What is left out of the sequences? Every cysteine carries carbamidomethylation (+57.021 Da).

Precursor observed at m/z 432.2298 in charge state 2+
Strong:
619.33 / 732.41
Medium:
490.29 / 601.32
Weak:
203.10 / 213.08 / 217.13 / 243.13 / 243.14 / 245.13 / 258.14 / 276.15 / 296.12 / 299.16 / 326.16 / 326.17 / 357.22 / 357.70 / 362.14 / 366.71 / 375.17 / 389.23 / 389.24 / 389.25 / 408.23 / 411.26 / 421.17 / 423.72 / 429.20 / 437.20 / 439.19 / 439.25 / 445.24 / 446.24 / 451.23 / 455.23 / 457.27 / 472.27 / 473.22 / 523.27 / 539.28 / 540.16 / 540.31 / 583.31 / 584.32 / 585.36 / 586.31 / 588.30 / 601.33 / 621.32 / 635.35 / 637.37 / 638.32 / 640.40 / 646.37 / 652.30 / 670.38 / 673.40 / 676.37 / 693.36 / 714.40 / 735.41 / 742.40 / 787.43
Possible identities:
1. MLETLEK | 99%
Modified residues: none | Elemental formula: C37H66N8O13S | Calculated mass: 862.4470 Da | Intensity explained: 72% | Bonds covered: 5 of 6 | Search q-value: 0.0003 | From protein: 4Fe-4S ferredoxin-type domain-containing protein (NEF87_001208, A0ABY6HN34) | Protein positions: 506-512 | Species: Candidatus Lokiarchaeum
Annotated peaks: y2 276.15, y3 389.24, y4 490.29, y5 619.33, y6 732.41, y6²⁺ 366.71, b2 245.13, b5 588.30, y2-H2O 258.14, y4-H2O 472.27, y5-H2O 601.32, y6-H2O 714.40, y6-H2O²⁺ 357.70, a2 217.13, precursor-NH3²⁺ 423.72, internal LE 243.14, internal ETLE 473.22

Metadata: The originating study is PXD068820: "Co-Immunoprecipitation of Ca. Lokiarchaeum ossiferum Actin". The sample was taken from Candidatus Lokiarchaeum ossiferum. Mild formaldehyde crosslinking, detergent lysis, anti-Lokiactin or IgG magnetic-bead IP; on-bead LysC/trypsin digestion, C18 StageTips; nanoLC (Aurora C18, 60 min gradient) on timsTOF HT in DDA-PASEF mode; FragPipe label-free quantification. Conditions of this sample: material: formaldehyde-crosslinked cell lysate; treatment: anti-Lokiactin antibody pull-down; extract: immunoprecipitation, on-bead digest. Proteins were digested with trypsin. Instrument for these spectra: timsTOF HT.